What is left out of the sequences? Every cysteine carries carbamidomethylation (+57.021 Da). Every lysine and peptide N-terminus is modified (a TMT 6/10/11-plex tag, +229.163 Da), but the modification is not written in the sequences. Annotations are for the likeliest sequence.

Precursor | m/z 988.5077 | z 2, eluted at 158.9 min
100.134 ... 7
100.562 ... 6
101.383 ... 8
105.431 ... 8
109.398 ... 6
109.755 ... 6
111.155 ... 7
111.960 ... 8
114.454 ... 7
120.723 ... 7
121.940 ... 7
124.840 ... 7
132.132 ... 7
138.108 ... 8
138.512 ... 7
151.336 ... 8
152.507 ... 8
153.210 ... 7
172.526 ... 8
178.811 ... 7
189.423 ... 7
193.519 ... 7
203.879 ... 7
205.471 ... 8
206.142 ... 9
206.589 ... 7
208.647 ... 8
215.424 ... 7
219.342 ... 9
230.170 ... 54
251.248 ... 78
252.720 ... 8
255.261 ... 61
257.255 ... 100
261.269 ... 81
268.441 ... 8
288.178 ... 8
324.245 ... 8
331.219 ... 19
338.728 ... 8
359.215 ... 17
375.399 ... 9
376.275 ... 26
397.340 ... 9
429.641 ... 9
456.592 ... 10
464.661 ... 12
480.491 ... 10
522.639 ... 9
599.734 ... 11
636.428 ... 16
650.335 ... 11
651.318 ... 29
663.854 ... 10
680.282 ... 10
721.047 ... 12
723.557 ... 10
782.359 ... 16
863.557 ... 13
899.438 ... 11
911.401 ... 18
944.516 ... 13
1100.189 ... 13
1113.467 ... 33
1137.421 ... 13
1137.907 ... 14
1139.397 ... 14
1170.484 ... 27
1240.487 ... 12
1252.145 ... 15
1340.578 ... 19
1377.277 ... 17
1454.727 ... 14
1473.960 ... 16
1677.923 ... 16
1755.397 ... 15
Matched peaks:
ion	m/z
y1	376.275
y3	636.428
y6	863.557
y11	1454.727
b1	359.215
b3	651.318
b4	782.359
b5	911.401
b7	1113.467
b8	1170.484
b10	1340.578
a1	331.219
cleaved tag	230.170
Peptide candidates:
#1 EYEMESDGVALFK [99%]
Modified residues: only the fixed ones; Error: -0.3 ppm; Intensity explained: 26%; Bonds covered: 9 of 12; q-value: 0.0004

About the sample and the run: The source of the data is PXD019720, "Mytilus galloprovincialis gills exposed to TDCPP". The sample was sourced from Mytilus galloprovincialis. Sample conditions: run type: fraction series; material: gills; mixed conditions: control, solvent control (acetone) and TDCPP 10 µg/L at 7 and 28 days; extract: high pH reversed-phase peptide fraction; fraction: fraction 3. Enzyme used for proteolysis: trypsin. The measurements were made on LTQ Orbitrap Elite.